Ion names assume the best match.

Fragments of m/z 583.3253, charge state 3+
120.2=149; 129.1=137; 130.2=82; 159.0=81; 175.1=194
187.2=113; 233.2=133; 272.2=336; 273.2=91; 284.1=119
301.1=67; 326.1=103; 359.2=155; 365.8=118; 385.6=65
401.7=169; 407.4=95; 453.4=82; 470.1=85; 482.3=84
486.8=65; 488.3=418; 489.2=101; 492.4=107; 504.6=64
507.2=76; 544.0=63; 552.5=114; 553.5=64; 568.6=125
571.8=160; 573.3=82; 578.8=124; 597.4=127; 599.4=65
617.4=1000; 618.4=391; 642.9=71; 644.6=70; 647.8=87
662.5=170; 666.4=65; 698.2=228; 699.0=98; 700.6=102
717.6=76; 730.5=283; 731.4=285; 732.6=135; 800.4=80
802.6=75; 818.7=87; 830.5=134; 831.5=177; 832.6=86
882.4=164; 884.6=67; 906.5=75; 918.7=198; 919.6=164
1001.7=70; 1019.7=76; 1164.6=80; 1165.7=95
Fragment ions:
y1 +R	175.1
y3 +AI	359.2
y4 +E	488.3
y5 +E	617.4
y6 +I	730.5
y6++	365.8
y7 +T	831.5
y8 +S	918.7
y10 +FV	1164.6
b7	731.4
b8 +V	830.5
y5-H2O	599.4
b5-H2O	453.4
b10-NH3	1001.7
imm F	120.2
y4 isotope	489.2
y5 isotope	618.4
b7 isotope	732.6
y7 isotope	832.6
First choice: IGDGKIFVSTIEEAIR (99%)
Modified residues: none; Chemical formula: C78H130N20O25; Calculated mass: 1746.9516 Da; Precursor error: +1.4 ppm; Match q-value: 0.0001; Precursor neutral mass: 1746.954 Da; Residues whose order the peaks leave open: I1-I6, A14-I15

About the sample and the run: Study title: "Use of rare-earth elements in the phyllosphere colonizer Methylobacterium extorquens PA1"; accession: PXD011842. The sample comes from Methylorubrum extorquens PA1. Protein cleavage by trypsin. Mass spectrometer Orbitrap Fusion, fragmentation HCD. The fragment scans are low resolution (about ±0.5 m/z).